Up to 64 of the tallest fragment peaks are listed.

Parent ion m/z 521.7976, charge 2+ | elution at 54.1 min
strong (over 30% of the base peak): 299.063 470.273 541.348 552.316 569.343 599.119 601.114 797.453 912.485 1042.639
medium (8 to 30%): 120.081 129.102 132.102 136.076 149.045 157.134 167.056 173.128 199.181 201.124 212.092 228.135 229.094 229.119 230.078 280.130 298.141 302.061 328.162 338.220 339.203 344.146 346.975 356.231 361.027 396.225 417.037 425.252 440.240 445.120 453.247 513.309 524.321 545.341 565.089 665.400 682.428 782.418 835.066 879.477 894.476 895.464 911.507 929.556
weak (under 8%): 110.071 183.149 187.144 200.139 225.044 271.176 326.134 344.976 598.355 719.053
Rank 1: KINNVIDNL
How sure: 99%
Next best: n/a
Modifications: none | Molecular formula: C45H79N13O15 | Calculated mass: 1041.5819 Da | Cleavages seen: 6 of 8 | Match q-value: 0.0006 | Protein's organism: Homo sapiens | Observed mass: 1041.581 Da
Fragment assignments: y1+ at 132.102, y2-H2O+ at 228.135, y2-NH3+ at 229.119, int(NNV) at 328.162, b3-H2O+ at 338.220, b3-NH3+ at 339.203, y3-NH3+ at 344.146, b3+ at 356.231, b4-NH3+ at 453.247, b4+ at 470.273, a5+ at 541.348, b5-NH3+ at 552.316, b5+ at 569.343, b6-NH3+ at 665.400, b6+ at 682.428, b7+ at 797.453, b8-NH3+ at 894.476

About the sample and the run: Taxon: Homo sapiens. The sample: run type: fraction series; strain: SK-N-MC expressing HLA-A*02:01; material: cells; health: Ewing sarcoma; treatment: untreated; extract: HLA class I peptides (bb7.2 immunoprecipitation); fraction: 10. Enzyme: none (no digestion step). Instrument: Orbitrap Fusion.